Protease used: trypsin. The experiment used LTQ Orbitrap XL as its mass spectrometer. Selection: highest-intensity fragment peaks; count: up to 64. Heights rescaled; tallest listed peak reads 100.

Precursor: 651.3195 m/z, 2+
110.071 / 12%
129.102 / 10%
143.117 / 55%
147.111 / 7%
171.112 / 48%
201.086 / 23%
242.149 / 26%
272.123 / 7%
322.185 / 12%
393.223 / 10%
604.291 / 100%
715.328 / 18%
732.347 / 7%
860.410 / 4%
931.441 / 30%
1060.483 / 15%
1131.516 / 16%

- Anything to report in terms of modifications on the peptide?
  No, none.

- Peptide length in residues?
  13 amino acid residues.

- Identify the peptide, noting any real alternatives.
  GIAEAQQPGSTDK (0.99)

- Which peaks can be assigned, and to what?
  y1-H2O+ 129.102; a2+ 143.117; y1+ 147.111; b2+ 171.112; int AE 201.086; b3+ 242.149; int AEA 272.123; y6+ 604.291; y7-NH3+ 715.328; y7+ 732.347; y8+ 860.410; y9+ 931.441; y10+ 1060.483; y11+ 1131.516